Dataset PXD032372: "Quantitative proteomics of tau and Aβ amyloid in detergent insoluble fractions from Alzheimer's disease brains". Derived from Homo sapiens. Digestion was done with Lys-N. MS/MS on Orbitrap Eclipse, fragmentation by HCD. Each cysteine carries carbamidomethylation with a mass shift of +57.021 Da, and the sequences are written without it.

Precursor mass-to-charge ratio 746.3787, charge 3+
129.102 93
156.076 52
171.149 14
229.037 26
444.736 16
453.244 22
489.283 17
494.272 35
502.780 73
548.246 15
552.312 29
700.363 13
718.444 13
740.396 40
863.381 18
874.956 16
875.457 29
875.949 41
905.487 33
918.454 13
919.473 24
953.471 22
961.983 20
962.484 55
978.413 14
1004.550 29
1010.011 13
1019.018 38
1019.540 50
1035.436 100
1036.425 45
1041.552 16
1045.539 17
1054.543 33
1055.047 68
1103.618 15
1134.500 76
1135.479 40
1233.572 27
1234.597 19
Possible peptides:
1. KDHLPVSQVVVGDTDRQGSEA [very likely]
Modifications: none
Elemental formula: C93H153N29O35
Theoretical neutral mass: 2236.1084 Da
Precursor error: +2.6 ppm
Intensity explained: 38%
Cleavages seen: 8 of 20
Protein: Contactin-associated protein-like 2 (CNTNAP2, Q9UHC6)
Taxon: Homo sapiens
Observed mass: 2236.114 Da
Order not shown by the fragments: K1-L4, P5-Q8, T14-S19, E20-A21
Peak annotations: 863.38 is y8, 978.41 is y9, 1035.44 is y10, 1134.50 is y11, 1233.57 is y12, 494.27 is b4, 905.49 is b8, 453.24 is b8++, 1004.55 is b9, 502.78 is b9++, 1103.62 is b10, 552.31 is b10++, 1010.01 is b19++, 444.74 is b8-NH3++